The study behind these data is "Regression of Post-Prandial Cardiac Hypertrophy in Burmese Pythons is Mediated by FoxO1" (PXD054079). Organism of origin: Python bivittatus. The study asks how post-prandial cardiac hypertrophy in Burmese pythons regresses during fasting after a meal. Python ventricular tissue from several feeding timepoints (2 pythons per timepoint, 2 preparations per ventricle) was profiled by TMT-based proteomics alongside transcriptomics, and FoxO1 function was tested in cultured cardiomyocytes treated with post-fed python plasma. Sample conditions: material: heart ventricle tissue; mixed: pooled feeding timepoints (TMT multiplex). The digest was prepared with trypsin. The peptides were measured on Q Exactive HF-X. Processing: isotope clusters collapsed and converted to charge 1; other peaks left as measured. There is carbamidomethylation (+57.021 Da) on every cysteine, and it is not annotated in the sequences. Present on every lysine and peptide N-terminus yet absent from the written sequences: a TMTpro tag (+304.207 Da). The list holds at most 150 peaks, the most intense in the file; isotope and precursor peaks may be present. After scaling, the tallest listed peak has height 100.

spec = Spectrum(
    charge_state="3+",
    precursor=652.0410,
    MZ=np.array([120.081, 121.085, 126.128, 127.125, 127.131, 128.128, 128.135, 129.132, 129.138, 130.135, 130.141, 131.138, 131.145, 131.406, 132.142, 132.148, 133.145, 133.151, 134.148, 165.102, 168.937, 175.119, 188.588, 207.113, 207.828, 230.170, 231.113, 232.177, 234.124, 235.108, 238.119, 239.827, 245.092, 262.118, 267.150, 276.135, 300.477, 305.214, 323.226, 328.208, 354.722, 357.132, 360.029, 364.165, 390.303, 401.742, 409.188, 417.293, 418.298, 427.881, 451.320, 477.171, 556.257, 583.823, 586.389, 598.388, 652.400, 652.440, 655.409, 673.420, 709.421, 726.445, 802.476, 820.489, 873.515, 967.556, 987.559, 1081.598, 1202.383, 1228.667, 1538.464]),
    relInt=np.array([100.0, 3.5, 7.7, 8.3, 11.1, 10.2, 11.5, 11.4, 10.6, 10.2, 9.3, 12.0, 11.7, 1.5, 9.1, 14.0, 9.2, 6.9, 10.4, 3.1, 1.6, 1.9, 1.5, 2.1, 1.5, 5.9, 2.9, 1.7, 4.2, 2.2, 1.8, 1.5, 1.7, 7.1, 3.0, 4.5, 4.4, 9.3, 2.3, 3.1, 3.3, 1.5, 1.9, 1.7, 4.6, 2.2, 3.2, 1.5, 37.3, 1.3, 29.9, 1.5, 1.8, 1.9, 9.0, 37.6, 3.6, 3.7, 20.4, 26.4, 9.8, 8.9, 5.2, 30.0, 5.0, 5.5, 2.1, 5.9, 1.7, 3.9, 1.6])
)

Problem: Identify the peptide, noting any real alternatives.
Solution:
1. LPASFFNFQFK, 99%

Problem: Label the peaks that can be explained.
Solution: 120.081 immonium F, 121.085 immonium F isotope, 126.128 reporter, 127.125 reporter, 127.131 reporter, 128.128 reporter, 128.135 reporter, 129.132 reporter, 129.138 reporter, 130.135 reporter, 130.141 reporter, 131.138 reporter, 131.145 reporter, 132.142 reporter, 132.148 reporter, 133.145 reporter, 133.151 reporter, 134.148 reporter, 207.113 SF-CO internal, 234.124 FN-CO internal, 235.108 SF internal, 262.118 FN internal, 276.135 FQ internal, 305.214 cleaved tag, 390.303 a(1), 409.188 FFN internal, 418.298 b(1), 451.320 y(1), 556.257 FFNF internal, 586.389 b(3), 598.388 y(2), 655.409 b(4)-H2O, 673.420 b(4), 709.421 y(3)-NH3, 726.445 y(3), 802.476 b(5)-H2O, 820.489 b(5), 873.515 y(4), 967.556 b(6), 987.559 y(5), 1081.598 b(7), 1228.667 b(8)

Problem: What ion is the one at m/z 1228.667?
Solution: For m/z 1228.667, the assignment is b(8): the first 8 residues (LPASFFNF), charge 1+.

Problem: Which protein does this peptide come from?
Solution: mRNA(cytosine(6666)) deaminase (APOBEC2, A0A9F2QAQ6), residues 50 to 60.

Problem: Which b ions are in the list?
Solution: b1, b3, b4, b5, b6, b7 and b8.